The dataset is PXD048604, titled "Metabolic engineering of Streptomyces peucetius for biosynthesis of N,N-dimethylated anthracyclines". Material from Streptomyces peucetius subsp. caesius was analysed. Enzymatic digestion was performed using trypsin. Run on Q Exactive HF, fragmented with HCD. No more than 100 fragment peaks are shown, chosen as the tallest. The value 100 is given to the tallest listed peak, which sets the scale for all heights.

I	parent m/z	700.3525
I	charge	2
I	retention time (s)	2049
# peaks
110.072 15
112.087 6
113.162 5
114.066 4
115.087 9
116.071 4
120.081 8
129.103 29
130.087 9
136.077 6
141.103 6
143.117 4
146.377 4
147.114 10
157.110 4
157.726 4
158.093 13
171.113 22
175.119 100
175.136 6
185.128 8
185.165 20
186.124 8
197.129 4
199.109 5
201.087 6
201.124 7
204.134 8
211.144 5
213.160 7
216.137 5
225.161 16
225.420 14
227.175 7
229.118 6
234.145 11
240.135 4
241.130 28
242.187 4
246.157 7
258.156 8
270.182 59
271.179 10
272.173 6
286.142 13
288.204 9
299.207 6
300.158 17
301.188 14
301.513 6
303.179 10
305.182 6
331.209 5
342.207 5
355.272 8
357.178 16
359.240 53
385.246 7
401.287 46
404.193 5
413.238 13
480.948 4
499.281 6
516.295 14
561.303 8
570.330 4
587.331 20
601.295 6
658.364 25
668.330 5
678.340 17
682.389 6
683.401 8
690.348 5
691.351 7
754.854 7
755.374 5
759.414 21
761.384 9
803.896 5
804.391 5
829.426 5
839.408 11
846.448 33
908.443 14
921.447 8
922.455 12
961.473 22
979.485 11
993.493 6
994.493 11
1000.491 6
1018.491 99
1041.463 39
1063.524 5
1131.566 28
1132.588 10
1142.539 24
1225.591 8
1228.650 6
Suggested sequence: TRYAFAESDLAR (confidence 99%)
Modified residues: none
Elemental formula: C61H94N18O20
Calculated mass: 1398.6892 Da
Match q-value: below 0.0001
Order not fixed by the main ion series: T1-R2, S8-D9
Fragment assignments:
mz,ion
175.119,y1
359.240,y3
1041.463,b9
241.130,b2-17
1142.539,y10
961.473,y9-18
300.158,int(DLA)
908.443,y8
158.093,y1-17
839.408,b7
979.485,y9
761.384,y7
561.303,y5
258.156,b2
120.081,imm F
1225.591,b11
691.351,precursor-18^2+
246.157,y2
112.087,imm R-17
136.077,imm Y
404.193,b3-17
342.207,y3-17
690.348,y6
157.110,y1-18
Likely co-fragmented peptide: LGVIGDSTAAGQGVR, charge 2, m/z 700.88; its peaks: b2 171.113, b3 270.182, y3 331.209, y6 587.331, y7 658.364, y8 759.414, y9 846.448, y11 1018.491